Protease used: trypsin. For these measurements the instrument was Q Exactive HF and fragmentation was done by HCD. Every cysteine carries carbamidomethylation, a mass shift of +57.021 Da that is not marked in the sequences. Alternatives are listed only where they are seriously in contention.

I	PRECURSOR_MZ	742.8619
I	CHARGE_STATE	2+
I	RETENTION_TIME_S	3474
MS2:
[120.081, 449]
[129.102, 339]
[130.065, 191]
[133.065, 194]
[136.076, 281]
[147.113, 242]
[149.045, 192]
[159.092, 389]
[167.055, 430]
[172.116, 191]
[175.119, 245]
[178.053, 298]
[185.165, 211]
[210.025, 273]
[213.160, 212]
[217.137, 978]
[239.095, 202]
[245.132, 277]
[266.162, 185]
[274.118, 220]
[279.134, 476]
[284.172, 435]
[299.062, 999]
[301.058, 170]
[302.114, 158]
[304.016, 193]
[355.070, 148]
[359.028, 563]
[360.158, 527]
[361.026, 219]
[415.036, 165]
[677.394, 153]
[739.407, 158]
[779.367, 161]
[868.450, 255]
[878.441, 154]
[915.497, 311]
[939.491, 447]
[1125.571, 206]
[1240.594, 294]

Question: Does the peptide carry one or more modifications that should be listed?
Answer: No, there is none to report.

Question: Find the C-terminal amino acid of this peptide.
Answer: Lysine (K)

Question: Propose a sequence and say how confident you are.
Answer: MLDWAEDNLIHK
Confidence in the match: 99%

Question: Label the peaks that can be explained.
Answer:
y1-H2O	129.102
y1	147.113
imm W	159.092
a2	217.137
b2	245.132
y2-H2O	266.162
y2	284.172
b3	360.158
y6	739.407
y7	868.450
y8	939.491
y9	1125.571
y10	1240.594